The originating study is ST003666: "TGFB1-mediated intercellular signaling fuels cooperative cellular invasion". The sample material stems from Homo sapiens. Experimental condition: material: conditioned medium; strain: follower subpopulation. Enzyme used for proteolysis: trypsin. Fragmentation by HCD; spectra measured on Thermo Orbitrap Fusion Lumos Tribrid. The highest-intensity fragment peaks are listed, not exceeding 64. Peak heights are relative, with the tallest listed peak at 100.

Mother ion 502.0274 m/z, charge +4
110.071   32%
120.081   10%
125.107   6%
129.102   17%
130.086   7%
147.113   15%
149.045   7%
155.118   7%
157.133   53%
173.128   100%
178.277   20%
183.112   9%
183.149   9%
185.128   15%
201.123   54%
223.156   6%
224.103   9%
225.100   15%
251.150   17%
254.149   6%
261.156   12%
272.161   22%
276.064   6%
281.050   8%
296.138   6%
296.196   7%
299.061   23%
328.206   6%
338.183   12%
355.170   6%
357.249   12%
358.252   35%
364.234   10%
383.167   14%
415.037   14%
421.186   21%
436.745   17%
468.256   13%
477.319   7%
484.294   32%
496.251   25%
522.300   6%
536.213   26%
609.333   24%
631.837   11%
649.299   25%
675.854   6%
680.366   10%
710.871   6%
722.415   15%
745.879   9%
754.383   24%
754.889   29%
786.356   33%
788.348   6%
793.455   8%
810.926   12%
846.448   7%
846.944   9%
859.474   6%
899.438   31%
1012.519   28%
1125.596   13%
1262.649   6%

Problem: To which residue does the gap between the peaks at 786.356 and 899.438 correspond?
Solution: Here the gap is 113.082, a match for leucine or isoleucine (L/I) with its residue mass of 113.084.

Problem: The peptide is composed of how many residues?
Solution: 18 residues long.

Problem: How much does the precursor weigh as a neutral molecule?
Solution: The expression (m/z − 1.00728) × 4 evaluates to 2004.080 Da.

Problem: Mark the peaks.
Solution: 110.071 H immonium, 129.102 y1-H2O, 130.086 y1-NH3, 147.113 y1, 157.133 internal LA-CO, 173.128 a2, 183.112 b2-H2O, 185.128 internal LA, 201.123 b2, 223.156 internal HL-CO, 251.150 internal HL, 254.149 internal SLA-H2O, 261.156 y2, 272.161 internal SLA, 276.064 internal DC[Carbamidomethyl], 296.138 internal ASH, 296.196 b3-H2O, 338.183 y8^3+, 364.234 internal HLI, 383.167 internal SASH, 421.186 y3, 477.319 internal HLIL, 536.213 y4, 631.837 y10^2+, 649.299 y5, 710.871 y12^2+, 745.879 y13-NH3^2+, 754.383 y13^2+, 754.889 y13^2+ iso1, 786.356 y6, 810.926 y14^2+, 846.448 y15^2+, 846.944 y15^2+ iso1, 899.438 y7, 1012.519 y8, 1125.596 y9

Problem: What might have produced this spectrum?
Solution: LSLAISASHLILHIDC[Carbamidomethyl]NK, 0.99

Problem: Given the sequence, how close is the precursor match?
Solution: Error -1.1 ppm vs. calculated m/z 502.0279.

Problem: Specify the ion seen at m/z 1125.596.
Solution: m/z 1125.596 = y9; the last 9 residues (LILHIDCNK), charge 1+.